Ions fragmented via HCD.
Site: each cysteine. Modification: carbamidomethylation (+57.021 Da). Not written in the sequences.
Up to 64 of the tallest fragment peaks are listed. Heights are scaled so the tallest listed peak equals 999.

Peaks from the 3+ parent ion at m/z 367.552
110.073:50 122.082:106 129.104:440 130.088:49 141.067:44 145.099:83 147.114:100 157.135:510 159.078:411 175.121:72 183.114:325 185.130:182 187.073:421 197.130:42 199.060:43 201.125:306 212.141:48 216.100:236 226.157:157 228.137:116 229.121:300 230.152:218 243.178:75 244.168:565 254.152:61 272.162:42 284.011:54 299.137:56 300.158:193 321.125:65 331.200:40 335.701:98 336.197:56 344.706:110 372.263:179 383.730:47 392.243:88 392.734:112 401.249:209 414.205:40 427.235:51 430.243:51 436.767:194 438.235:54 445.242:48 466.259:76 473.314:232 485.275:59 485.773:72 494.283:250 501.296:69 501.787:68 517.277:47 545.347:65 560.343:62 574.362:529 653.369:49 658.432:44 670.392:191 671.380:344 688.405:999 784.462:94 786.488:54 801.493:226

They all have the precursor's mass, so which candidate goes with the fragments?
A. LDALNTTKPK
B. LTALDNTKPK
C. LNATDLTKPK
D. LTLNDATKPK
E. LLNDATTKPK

Choice A (LDALNTTKPK). Number of matched b and y ions: 13 for A, 5 for B, 6 for C, 5 for D and 6 for E.

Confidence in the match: secure, 99%
What each peak is: y6 688.405 | y2 244.168 | y5 574.362 | int(AL-28) 157.135 | y1-18 129.104 | int(DA) 187.073 | int(DA-28) 159.078 | y6-17 671.380 | a2 201.125 | b2 229.121 | y9^2+ 494.283 | int(NT) 216.100 | y4 473.314 | y7 801.493 | int(TK) 230.152 | y7^2+ 401.249 | y8^2+ 436.767 | b3 300.158 | y6-18 670.392 | int(AL) 185.130 | y3 372.263 | y2-18 226.157 | int(LN) 228.137 | y7-17^2+ 392.734 | y6^2+ 344.706 | y1 147.114 | y6-18^2+ 335.701 | y7-17 784.462 | y7-18^2+ 392.243 | y9-17^2+ 485.773 | y9-18^2+ 485.275 | y6-17^2+ 336.197 | y1-17 130.088 | int(TK-18) 212.141 | int(NTTK) 445.242 | a3 272.162 | int(TTK) 331.200 | int(DALN) 414.205